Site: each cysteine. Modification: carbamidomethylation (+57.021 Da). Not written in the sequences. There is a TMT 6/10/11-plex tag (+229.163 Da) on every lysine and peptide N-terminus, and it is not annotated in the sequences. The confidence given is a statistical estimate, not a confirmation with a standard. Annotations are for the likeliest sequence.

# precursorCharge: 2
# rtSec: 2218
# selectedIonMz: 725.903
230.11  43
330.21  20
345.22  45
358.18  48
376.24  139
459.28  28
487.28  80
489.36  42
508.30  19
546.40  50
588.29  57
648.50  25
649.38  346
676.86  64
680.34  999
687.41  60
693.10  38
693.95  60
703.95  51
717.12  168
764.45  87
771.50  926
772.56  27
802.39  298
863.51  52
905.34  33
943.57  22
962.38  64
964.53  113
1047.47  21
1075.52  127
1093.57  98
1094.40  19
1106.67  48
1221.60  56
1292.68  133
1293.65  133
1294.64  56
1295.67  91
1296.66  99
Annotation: y1 +K = 376.24; y2 +I = 489.36; y3 +G = 546.40; y5 +PQ = 771.50; y7 +GD = 943.57; y8 +Y = 1106.67; b1 +D = 345.22; b2 +Y = 508.30; b4 +GD = 680.34; b6 +PQ = 905.34; b7 +G = 962.38; b8 +I = 1075.52; y1-H2O = 358.18; a8 = 1047.47; p-H2O²⁺ = 717.12; y5 M+1 = 772.56
Candidate: DYGDPQGIK
Chance of being right: 95%
Modified residues: only the fixed ones; Molecular formula: C59[13C]8H105N13[15N]2O20; Monoisotopic mass: 1449.7869 Da; Intensity explained: 57%; Organism: Homo sapiens; Precursor neutral mass: 1449.791 Da

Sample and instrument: The analysed material came from Homo sapiens. The sample: run type: fraction series; strain: Jurkat; material: cells; health: T-cell acute lymphoblastic leukemia cell line; time: 4 hours; tmt channels: vehicle (DMSO) x3, ALV1 1 µM, ALV2 1 µM; fraction: 3. Protein digestion was performed with trypsin. The peptide ions were fragmented by CID; the mass spectrometer was Orbitrap Fusion Lumos. Fragments were measured at unit resolution, so match them within 0.5 m/z.